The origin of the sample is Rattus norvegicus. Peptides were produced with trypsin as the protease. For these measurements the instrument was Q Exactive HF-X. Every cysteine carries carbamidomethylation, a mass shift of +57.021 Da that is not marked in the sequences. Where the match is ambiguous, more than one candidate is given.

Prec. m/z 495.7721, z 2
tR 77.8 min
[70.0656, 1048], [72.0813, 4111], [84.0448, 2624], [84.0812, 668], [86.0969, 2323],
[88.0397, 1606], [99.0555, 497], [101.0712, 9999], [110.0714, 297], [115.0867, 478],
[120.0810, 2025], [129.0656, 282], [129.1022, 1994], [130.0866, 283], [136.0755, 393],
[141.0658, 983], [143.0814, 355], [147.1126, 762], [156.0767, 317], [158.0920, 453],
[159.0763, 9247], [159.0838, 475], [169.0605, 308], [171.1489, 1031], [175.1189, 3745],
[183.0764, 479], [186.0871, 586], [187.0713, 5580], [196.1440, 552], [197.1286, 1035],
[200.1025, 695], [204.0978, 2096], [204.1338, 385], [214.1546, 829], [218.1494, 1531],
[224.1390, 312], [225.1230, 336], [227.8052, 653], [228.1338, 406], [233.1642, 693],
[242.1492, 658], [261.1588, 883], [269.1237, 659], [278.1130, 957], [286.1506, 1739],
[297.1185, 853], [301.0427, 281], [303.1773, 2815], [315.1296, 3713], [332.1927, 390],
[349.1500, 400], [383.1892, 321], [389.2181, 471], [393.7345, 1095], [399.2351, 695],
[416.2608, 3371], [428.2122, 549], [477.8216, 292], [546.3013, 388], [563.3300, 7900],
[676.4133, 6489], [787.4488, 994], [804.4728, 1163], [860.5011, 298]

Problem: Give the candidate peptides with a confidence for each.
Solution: DAQLFIQR [almost certain, 99%]

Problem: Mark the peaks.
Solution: 84.0448: imm(Q-NH3) | 86.0969: imm(L/I) | 88.0397: a_1 | 101.0712: imm(Q) | 120.0810: imm(F) | 158.0920: y_1-NH3 | 159.0763: a_2 | 169.0605: b_2-H2O | 175.1189: y_1 | 187.0713: b_2 | 200.1025: internal AQ | 214.1546: internal QL-CO | 233.1642: internal LF-CO | 242.1492: internal QL | 261.1588: internal LF | 286.1506: y_2-NH3 | 297.1185: b_3-H2O | 303.1773: y_2 | 315.1296: b_3 | 389.2181: internal QLF | 399.2351: y_3-NH3 | 416.2608: y_3 | 428.2122: b_4 | 546.3013: y_4-NH3 | 563.3300: y_4 | 676.4133: y_5 | 787.4488: y_6-NH3 | 804.4728: y_6

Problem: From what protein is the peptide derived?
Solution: Catalase (Cat, P04762), residues 469 to 476.

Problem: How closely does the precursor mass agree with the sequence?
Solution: Theory gives m/z 495.7720; the error is then +0.2 ppm.

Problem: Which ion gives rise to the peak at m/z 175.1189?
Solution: At m/z 175.1189: y_1, corresponding to the last residue (R), charge 1+.